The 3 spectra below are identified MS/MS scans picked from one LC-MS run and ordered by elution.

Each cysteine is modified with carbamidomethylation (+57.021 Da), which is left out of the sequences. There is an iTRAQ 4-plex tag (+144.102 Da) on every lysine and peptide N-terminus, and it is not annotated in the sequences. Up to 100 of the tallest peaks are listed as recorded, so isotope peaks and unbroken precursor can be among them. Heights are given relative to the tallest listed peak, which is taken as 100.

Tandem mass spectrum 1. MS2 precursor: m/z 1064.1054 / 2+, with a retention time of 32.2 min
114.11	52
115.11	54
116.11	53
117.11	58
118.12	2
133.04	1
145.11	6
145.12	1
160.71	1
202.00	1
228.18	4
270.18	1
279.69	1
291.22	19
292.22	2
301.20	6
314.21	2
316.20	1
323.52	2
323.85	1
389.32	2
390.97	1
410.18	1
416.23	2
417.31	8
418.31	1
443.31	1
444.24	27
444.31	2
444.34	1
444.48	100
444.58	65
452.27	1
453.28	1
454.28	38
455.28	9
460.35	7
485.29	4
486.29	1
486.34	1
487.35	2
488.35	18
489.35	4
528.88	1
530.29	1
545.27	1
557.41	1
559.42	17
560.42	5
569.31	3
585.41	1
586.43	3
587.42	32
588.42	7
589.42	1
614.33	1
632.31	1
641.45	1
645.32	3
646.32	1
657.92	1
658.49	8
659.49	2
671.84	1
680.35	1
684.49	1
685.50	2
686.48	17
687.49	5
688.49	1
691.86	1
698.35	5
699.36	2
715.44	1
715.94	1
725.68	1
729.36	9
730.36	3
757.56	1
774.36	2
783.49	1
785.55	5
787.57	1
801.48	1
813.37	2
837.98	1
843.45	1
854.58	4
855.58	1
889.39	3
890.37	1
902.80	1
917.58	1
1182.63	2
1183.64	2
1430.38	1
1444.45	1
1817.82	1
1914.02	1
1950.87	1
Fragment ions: 291.22 is y1, 454.28 is y2, 569.31 is y3, 698.35 is y4, 813.37 is y5, 1182.63 is y7, 671.84 is y8(2+), 417.31 is b1, 488.35 is b2, 587.42 is b3, 686.48 is b4, 785.55 is b5, 657.92 is b8(2+), 715.44 is b9(2+), 680.35 is y4-18, 389.32 is a1, 460.35 is a2, 559.42 is a3, 658.49 is a4, 757.56 is a5, 270.18 is internal-AVV, 485.29 is internal-PKD, 530.29 is internal-CPK, 614.33 is internal-PKDE, 632.31 is internal-KDED, 645.32 is internal-CPKD, 729.36 is internal-PKDED, 133.04 is immonium C(cam), 145.11 is intact tag, 114.11 is reporter ion, 115.11 is reporter ion, 116.11 is reporter ion, 117.11 is reporter ion, 118.12 is reporter ion isotope, 292.22 is y1 isotope, 418.31 is b1 isotope, 455.28 is y2 isotope, 486.29 is internal-PKD isotope, 489.35 is b2 isotope, 560.42 is a3 isotope, 588.42 is b3 isotope, 589.42 is b3 2nd isotope, 646.32 is internal-CPKD isotope, 659.49 is a4 isotope, 687.49 is b4 isotope, 688.49 is b4 2nd isotope, 699.36 is y4 isotope, 715.94 is b9(2+) isotope, 730.36 is internal-PKDED isotope, 1183.64 is y7 isotope
Best candidate: KAVVVCPKDEDYK
Estimated confidence: confident, 99%
Alternative assignments: none
Formula: C84[13C]12H159N21[15N]4O26S
Monoisotopic mass: 2126.1893 Da
Cleavages seen: 11 of 12
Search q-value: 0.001
Neutral mass: 2126.196 Da

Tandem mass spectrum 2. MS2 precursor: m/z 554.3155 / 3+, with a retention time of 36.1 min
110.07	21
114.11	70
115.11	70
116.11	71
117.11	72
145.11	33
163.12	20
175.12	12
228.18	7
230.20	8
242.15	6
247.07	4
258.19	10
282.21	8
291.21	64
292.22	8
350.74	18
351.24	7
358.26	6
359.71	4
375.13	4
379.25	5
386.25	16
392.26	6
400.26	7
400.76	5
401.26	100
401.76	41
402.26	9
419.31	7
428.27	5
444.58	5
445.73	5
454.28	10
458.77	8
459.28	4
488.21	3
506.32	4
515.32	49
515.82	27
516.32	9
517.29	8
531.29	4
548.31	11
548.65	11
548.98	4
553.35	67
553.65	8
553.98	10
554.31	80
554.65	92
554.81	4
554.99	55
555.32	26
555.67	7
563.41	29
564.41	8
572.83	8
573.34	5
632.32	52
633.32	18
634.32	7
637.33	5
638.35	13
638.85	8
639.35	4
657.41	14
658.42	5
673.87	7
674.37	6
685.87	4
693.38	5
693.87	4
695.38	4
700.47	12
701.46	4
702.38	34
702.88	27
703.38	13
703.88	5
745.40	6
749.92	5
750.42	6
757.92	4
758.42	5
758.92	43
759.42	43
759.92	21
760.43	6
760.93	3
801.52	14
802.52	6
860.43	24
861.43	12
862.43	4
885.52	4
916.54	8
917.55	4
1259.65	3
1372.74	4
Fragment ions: 291.21 is y1, 563.41 is y2, 282.21 is y2(2+), 700.47 is y3, 350.74 is y3(2+), 801.52 is y4, 401.26 is y4(2+), 916.54 is y5, 458.77 is y5(2+), 515.32 is y6(2+), 572.83 is y7(2+), 638.35 is y8(2+), 673.87 is y9(2+), 702.38 is y10(2+), 258.19 is b1, 386.25 is b3, 517.29 is b4, 632.32 is b5, 745.40 is b6, 860.43 is b7, 685.87 is b10(2+), 392.26 is y4-18(2+), 506.32 is y6-18(2+), 693.38 is y10-18(2+), 230.20 is a1, 358.26 is a3, 548.31 is precursor-18(3+), 554.31 is precursor(3+), 247.07 is internal-MD, 375.13 is internal-GAMD, 110.07 is immonium H, 145.11 is intact tag, 114.11 is reporter ion, 115.11 is reporter ion, 116.11 is reporter ion, 117.11 is reporter ion, 292.22 is y1 isotope, 351.24 is y3(2+) isotope, 401.76 is y4(2+) isotope, 402.26 is y4(2+) 2nd isotope, 459.28 is y5(2+) isotope, 515.82 is y6(2+) isotope, 516.32 is y6(2+) 2nd isotope, 548.65 is precursor-18(3+) isotope, 548.98 is precursor-18(3+) 2nd isotope, 554.65 is precursor(3+) isotope, 554.99 is precursor(3+) 2nd isotope, 555.32 is precursor(3+) 3rd isotope, 564.41 is y2 isotope, 573.34 is y7(2+) isotope, 633.32 is b5 isotope, 634.32 is b5 2nd isotope, 638.85 is y8(2+) isotope, 639.35 is y8(2+) 2nd isotope, 674.37 is y9(2+) isotope, 693.87 is y10-18(2+) isotope, 701.46 is y3 isotope, 702.88 is y10(2+) isotope, 703.38 is y10(2+) 2nd isotope, 703.88 is y10(2+) 3rd isotope, 802.52 is y4 isotope, 861.43 is b7 isotope, 862.43 is b7 2nd isotope, 917.55 is y5 isotope
Best candidate: LGAMDIDTHKK
Estimated confidence: confident, 99%
Alternative assignments: none
Formula: C64[13C]9H125N18[15N]3O20S
Monoisotopic mass: 1659.9343 Da
Cleavages seen: 10 of 10
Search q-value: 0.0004
Neutral mass: 1659.925 Da

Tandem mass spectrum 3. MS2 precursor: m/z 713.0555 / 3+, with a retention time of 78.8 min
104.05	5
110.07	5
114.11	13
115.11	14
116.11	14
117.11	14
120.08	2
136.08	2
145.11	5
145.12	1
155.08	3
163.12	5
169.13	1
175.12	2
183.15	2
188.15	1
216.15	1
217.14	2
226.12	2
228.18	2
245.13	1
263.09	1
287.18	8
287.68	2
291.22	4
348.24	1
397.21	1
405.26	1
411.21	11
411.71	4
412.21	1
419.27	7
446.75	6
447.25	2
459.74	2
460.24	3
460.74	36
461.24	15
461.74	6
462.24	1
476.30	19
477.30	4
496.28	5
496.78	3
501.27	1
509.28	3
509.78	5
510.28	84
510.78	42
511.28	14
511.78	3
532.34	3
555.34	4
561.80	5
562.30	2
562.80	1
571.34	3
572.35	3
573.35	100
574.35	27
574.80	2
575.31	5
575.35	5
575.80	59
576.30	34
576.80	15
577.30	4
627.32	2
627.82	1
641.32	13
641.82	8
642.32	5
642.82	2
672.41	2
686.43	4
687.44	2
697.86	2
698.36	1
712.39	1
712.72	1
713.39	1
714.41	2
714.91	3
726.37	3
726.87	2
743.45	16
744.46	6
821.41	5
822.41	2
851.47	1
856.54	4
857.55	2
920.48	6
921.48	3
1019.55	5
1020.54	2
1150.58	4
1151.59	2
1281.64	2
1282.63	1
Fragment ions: 291.22 is y1, 348.24 is y2, 419.27 is y3, 476.30 is y4, 573.35 is y5, 287.18 is y5(2+), 686.43 is y6, 743.45 is y7, 856.54 is y8, 532.34 is b2, 821.41 is b4, 411.21 is b4(2+), 920.48 is b5, 460.74 is b5(2+), 1019.55 is b6, 510.28 is b6(2+), 1150.58 is b7, 575.80 is b7(2+), 1281.64 is b8, 641.32 is b8(2+), 697.86 is b9(2+), 726.37 is b10(2+), 501.27 is b6-18(2+), 155.08 is internal-PG, 217.14 is internal-MI-28, 226.12 is internal-PGA, 245.13 is internal-MI, 263.09 is internal-MM, 104.05 is immonium M, 145.11 is intact tag, 114.11 is reporter ion, 115.11 is reporter ion, 116.11 is reporter ion, 117.11 is reporter ion, 287.68 is y5(2+) isotope, 411.71 is b4(2+) isotope, 412.21 is b4(2+) 2nd isotope, 461.24 is b5(2+) isotope, 461.74 is b5(2+) 2nd isotope, 462.24 is b5(2+) 3rd isotope, 477.30 is y4 isotope, 510.78 is b6(2+) isotope, 511.28 is b6(2+) 2nd isotope, 511.78 is b6(2+) 3rd isotope, 574.35 is y5 isotope, 575.35 is y5 2nd isotope, 576.30 is b7(2+) isotope, 576.80 is b7(2+) 2nd isotope, 577.30 is b7(2+) 3rd isotope, 641.82 is b8(2+) isotope, 642.32 is b8(2+) 2nd isotope, 642.82 is b8(2+) 3rd isotope, 687.44 is y6 isotope, 698.36 is b9(2+) isotope, 726.87 is b10(2+) isotope, 744.46 is y7 isotope, 822.41 is b4 isotope, 857.55 is y8 isotope, 921.48 is b5 isotope, 1020.54 is b6 isotope, 1151.59 is b7 isotope, 1282.63 is b8 isotope
Best candidate: KDCEVVMMIGLPGAGK
Estimated confidence: confident, 99%
Alternative assignments: none
Formula: C84[13C]9H161N22[15N]3O25S3
Monoisotopic mass: 2136.1471 Da
Cleavages seen: 13 of 15
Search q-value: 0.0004
Neutral mass: 2136.145 Da

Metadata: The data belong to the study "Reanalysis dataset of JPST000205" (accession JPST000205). This sample is of Homo sapiens origin. Protein digestion was performed with trypsin. Instrument used: LTQ Orbitrap Velos.